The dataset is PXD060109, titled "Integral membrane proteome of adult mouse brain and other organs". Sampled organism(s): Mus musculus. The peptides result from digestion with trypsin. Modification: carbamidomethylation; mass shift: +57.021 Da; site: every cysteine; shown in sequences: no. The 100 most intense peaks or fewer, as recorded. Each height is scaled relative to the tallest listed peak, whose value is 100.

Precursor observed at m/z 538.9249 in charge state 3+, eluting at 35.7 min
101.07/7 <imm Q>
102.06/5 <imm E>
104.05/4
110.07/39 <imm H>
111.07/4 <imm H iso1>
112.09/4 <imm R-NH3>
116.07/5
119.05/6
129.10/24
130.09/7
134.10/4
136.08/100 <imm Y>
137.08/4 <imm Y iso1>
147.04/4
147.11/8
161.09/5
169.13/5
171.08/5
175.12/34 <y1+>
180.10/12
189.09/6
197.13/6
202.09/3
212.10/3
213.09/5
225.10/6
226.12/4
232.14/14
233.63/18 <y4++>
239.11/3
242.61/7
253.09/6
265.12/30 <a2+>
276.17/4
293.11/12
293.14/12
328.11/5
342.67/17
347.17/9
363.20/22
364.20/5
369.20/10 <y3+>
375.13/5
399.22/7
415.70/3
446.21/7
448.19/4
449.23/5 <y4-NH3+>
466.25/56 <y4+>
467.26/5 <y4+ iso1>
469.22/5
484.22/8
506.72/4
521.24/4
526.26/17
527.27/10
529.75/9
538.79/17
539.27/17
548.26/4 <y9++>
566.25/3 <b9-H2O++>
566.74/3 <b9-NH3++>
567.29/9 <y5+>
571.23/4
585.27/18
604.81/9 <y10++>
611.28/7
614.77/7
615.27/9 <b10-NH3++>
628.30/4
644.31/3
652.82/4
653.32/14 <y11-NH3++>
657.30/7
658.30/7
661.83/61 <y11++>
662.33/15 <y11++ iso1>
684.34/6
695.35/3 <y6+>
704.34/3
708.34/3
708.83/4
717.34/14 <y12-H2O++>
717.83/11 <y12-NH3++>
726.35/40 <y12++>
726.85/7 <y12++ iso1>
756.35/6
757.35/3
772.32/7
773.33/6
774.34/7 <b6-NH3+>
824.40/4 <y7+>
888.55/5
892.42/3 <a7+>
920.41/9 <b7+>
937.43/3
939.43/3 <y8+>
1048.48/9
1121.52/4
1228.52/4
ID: YENLRDEQTPGHR (99%)
Precursor mass error: -1.1 ppm
Backbone bonds with an ion: 11 of 12
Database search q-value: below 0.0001
Protein: Unconventional myosin-Vb (Myo5b, P21271)
Location: 1083-1095
Organism: Mus musculus
Precursor neutral mass: 1613.753 Da